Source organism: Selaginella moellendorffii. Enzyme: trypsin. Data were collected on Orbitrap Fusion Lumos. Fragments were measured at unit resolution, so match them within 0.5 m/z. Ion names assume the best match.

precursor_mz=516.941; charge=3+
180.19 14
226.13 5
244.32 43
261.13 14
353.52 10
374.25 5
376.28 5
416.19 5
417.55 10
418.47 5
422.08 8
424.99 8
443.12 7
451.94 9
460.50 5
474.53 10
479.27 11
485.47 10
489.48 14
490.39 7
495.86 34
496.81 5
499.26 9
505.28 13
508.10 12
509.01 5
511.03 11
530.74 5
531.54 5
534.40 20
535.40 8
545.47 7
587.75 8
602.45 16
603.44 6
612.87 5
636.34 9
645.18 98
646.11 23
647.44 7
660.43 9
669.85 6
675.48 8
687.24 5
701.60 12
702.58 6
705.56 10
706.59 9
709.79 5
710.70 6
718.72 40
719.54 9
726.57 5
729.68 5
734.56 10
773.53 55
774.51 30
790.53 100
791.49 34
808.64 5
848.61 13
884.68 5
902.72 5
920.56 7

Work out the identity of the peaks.
261.13 [b2], 376.28 [b3], 424.99 [y7++], 451.94 [b8++], 474.53 [y8++], 489.48 [b4], 534.40 [y4], 535.40 [y4 isotope], 602.45 [b5], 603.44 [b5 isotope], 645.18 [y11++], 647.44 [y5], 701.60 [b6], 702.58 [b6 isotope], 718.72 [y12++], 734.56 [y6], 848.61 [y7], 902.72 [b8]

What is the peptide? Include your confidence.
  LM(ox)DLIVNSLYSHK 0.99

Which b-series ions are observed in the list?
b2, b3, b4, b5, b6 and b8.